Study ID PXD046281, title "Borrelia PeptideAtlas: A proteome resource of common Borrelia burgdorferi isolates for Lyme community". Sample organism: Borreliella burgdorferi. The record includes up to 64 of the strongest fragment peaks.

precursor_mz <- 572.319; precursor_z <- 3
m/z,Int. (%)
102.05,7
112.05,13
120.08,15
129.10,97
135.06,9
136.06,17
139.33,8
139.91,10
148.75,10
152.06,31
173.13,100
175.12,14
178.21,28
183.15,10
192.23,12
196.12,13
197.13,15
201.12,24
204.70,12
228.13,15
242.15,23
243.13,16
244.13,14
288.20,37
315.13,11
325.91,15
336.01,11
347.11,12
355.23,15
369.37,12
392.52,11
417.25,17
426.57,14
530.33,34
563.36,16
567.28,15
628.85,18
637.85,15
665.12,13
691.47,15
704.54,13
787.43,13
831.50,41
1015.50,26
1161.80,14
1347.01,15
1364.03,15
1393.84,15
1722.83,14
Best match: not identified